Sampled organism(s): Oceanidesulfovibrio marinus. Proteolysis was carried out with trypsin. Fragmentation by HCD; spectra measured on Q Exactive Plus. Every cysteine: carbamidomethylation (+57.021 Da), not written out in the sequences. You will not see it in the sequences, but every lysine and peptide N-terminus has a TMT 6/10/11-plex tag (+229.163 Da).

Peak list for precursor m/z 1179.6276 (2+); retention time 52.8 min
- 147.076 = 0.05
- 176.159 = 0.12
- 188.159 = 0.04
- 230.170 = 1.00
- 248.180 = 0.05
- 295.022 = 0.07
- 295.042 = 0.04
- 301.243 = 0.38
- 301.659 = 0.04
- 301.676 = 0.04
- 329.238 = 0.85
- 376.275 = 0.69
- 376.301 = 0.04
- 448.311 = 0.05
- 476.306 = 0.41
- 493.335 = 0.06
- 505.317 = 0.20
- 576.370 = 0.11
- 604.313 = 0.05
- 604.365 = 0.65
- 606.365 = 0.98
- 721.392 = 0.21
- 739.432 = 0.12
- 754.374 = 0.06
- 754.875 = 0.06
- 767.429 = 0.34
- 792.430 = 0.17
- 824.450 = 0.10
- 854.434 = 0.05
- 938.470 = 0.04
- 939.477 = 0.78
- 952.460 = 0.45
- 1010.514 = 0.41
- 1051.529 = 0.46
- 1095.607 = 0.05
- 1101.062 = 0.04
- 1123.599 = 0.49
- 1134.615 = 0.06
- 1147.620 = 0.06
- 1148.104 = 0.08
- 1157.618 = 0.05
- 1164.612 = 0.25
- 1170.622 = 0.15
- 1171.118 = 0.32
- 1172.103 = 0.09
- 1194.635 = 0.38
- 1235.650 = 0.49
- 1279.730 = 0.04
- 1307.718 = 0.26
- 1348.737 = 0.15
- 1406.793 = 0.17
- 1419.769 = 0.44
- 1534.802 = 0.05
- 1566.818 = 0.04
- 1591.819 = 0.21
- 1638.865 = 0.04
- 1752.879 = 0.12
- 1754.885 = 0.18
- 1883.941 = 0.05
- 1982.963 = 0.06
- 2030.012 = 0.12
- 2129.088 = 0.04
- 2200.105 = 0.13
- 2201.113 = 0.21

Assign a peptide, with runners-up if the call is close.
- VFQYGDAIAIVCADTEK (prob. 99%)

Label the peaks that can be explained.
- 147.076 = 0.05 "?"
- 176.159 = 0.12 "?"
- 188.159 = 0.04 "?"
- 230.170 = 1.00 "tag ion"
- 248.180 = 0.05 "?"
- 295.022 = 0.07 "?"
- 295.042 = 0.04 "?"
- 301.243 = 0.38 "a1+"
- 301.659 = 0.04 "?"
- 301.676 = 0.04 "?"
- 329.238 = 0.85 "b1+"
- 376.275 = 0.69 "y1+"
- 376.301 = 0.04 "?"
- 448.311 = 0.05 "a2+"
- 476.306 = 0.41 "b2+"
- 493.335 = 0.06 "?"
- 505.317 = 0.20 "y2+"
- 576.370 = 0.11 "a3+"
- 604.313 = 0.05 "?"
- 604.365 = 0.65 "b3+"
- 606.365 = 0.98 "y3+"
- 721.392 = 0.21 "y4+"
- 739.432 = 0.12 "a4+"
- 754.374 = 0.06 "?"
- 754.875 = 0.06 "?"
- 767.429 = 0.34 "b4+"
- 792.430 = 0.17 "y5+"
- 824.450 = 0.10 "b5+"
- 854.434 = 0.05 "?"
- 938.470 = 0.04 "?"
- 939.477 = 0.78 "b6+"
- 952.460 = 0.45 "y6+"
- 1010.514 = 0.41 "b7+"
- 1051.529 = 0.46 "y7+"
- 1095.607 = 0.05 "a8+"
- 1101.062 = 0.04 "?"
- 1123.599 = 0.49 "b8+"
- 1134.615 = 0.06 "?"
- 1147.620 = 0.06 "?"
- 1148.104 = 0.08 "?"
- 1157.618 = 0.05 "?"
- 1164.612 = 0.25 "y8+"
- 1170.622 = 0.15 "prec-H2O++"
- 1171.118 = 0.32 "prec-NH3++"
- 1172.103 = 0.09 "?"
- 1194.635 = 0.38 "b9+"
- 1235.650 = 0.49 "y9+"
- 1279.730 = 0.04 "a10+"
- 1307.718 = 0.26 "b10+"
- 1348.737 = 0.15 "y10+"
- 1406.793 = 0.17 "b11+"
- 1419.769 = 0.44 "y11+"
- 1534.802 = 0.05 "y12+"
- 1566.818 = 0.04 "b12+"
- 1591.819 = 0.21 "y13+"
- 1638.865 = 0.04 "?"
- 1752.879 = 0.12 "b14+"
- 1754.885 = 0.18 "y14+"
- 1883.941 = 0.05 "?"
- 1982.963 = 0.06 "b16+"
- 2030.012 = 0.12 "y16+"
- 2129.088 = 0.04 "?"
- 2200.105 = 0.13 "?"
- 2201.113 = 0.21 "?"

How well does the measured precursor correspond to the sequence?
By calculation the m/z is 1179.6244, which means an error of +2.7 ppm.

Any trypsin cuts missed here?
None were missed.

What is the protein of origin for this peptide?
2Fe-2S iron-sulfur cluster binding domain-containing protein (E8L03_11880, A0ABX6NH41), residues 275 to 291; it is shared, with other genes numbering 1.

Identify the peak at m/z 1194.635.
That peak, m/z 1194.635, is b9+: the first 9 residues (VFQYGDAIA), charge 1+.